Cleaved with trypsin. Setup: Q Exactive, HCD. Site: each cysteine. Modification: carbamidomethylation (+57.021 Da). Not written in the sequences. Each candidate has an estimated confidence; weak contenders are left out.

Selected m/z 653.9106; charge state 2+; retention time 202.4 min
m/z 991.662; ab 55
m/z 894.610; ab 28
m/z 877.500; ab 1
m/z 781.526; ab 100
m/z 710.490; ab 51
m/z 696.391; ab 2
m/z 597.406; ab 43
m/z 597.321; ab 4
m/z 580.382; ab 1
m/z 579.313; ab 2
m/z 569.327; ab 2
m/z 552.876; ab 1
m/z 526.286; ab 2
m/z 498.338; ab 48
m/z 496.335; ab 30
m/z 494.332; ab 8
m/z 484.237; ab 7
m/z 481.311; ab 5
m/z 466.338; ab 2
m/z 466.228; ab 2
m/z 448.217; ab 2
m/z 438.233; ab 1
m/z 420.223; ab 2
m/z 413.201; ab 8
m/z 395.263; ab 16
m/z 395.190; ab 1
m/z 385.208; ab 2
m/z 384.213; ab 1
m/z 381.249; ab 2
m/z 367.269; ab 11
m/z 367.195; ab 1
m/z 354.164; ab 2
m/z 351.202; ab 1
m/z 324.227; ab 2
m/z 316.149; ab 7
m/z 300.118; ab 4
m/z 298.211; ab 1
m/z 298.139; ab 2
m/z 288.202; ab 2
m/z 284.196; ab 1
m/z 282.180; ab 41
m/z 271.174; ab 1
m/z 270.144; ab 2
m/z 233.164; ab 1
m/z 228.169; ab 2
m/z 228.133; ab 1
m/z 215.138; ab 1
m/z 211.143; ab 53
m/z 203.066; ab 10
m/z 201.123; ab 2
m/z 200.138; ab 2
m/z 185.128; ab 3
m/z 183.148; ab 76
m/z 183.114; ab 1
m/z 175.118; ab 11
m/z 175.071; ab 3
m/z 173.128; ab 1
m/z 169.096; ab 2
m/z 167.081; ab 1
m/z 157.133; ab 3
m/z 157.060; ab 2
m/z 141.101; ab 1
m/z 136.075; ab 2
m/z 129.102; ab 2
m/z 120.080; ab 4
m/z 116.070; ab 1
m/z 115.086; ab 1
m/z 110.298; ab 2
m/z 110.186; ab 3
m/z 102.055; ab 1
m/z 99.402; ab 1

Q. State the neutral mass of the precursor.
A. The calculation (m/z − 1.00728) × 2 returns 1305.807 Da.

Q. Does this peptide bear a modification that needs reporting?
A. No modification to report.

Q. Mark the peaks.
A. 175.118 is y1, 288.202 is y2, 498.338 is y4, 597.406 is y5, 710.490 is y6, 781.526 is y7, 894.610 is y8, 991.662 is y9, 496.335 is y9^2, 552.876 is y10^2, 203.066 is b2, 316.149 is b3, 413.201 is b4, 526.286 is b5, 597.321 is b6, 271.174 is y2-NH3, 481.311 is y4-NH3, 580.382 is y5-NH3, 298.139 is b3-H2O, 395.190 is b4-H2O, 579.313 is b6-H2O, 175.071 is a2, 385.208 is a4, 569.327 is a6, 157.133 is internal-LA-CO, 183.148 is internal-IP-CO, 185.128 is internal-LA, 211.143 is internal-IP, 282.180 is internal-PLA, 284.196 is internal-AIV, 298.211 is internal-LAI, 324.227 is internal-IPL, 381.249 is internal-AIVP, 395.263 is internal-IPLA, 494.332 is internal-PLAIV

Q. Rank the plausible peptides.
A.
- SDIPLAIVPILR: 0.99